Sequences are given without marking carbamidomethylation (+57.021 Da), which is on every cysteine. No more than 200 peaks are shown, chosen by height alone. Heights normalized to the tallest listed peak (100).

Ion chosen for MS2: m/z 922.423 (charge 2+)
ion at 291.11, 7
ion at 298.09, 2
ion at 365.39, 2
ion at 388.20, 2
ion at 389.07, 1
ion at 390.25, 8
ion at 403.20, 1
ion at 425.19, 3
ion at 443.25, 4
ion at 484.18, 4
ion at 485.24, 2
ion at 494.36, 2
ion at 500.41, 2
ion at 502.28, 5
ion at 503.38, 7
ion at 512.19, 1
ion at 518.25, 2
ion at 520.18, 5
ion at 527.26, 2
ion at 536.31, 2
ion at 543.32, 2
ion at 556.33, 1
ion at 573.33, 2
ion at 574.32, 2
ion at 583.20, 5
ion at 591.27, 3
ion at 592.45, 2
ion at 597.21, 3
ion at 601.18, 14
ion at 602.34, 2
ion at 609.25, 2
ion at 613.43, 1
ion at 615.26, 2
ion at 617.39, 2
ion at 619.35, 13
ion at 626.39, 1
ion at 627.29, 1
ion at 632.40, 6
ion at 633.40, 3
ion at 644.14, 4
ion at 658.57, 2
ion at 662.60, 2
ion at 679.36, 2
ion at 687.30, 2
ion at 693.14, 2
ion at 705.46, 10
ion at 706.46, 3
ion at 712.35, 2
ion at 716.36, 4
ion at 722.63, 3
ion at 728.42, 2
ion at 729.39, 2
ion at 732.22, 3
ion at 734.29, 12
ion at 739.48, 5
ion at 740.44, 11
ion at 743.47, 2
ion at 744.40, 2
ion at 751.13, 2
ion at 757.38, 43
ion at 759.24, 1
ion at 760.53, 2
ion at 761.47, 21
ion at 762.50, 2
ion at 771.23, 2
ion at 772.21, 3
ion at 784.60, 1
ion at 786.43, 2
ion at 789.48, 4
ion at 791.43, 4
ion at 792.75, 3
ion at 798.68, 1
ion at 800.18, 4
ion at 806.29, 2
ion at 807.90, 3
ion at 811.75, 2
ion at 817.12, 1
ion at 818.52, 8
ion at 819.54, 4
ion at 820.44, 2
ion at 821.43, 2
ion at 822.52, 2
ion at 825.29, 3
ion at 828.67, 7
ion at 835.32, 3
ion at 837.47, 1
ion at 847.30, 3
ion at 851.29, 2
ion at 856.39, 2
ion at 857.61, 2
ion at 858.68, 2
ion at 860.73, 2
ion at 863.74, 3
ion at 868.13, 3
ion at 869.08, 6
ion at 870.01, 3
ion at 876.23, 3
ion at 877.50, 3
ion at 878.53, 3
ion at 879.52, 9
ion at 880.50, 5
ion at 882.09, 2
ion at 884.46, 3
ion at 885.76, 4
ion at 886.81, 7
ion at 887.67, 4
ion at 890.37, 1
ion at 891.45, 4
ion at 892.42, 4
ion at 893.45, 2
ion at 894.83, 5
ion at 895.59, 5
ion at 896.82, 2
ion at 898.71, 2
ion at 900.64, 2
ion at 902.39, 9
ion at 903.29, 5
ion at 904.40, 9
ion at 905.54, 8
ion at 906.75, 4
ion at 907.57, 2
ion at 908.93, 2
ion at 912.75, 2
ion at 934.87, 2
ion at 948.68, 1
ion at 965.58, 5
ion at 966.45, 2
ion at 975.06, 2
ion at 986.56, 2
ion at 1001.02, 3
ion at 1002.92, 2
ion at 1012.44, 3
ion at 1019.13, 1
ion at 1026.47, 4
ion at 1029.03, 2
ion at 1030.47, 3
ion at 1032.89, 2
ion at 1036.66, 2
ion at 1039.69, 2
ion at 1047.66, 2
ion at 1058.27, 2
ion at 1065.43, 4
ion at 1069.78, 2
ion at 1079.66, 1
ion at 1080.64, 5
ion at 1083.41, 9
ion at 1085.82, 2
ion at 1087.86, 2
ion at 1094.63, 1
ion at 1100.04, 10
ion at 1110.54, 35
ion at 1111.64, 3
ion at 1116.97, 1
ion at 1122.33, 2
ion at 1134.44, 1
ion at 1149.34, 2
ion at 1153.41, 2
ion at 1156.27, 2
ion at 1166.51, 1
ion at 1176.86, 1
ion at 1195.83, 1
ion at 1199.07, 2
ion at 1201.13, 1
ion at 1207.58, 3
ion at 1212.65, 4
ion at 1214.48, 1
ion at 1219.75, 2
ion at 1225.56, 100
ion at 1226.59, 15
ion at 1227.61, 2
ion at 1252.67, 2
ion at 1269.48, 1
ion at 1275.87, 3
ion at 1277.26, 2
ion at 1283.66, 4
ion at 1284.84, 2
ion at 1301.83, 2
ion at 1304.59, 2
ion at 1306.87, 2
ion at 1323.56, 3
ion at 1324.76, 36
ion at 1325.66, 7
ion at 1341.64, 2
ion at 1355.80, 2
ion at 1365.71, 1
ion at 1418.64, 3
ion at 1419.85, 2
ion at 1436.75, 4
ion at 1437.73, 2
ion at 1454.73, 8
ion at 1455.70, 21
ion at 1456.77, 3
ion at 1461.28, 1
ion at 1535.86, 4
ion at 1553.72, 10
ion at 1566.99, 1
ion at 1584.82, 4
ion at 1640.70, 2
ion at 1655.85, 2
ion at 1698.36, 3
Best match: no confident match
Observed mass: 1842.831 Da

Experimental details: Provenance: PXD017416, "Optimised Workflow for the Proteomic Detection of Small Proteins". The origin of the sample is Bacillus subtilis subsp. subtilis str. 168. Sample conditions: strain: 168 trp+; material: cells (intracellular proteins); extract: Lys-C digest; method: LTQ Orbitrap Elite, CID. The spectra were recorded with CID fragmentation. Fragment m/z values are accurate only to about 0.5.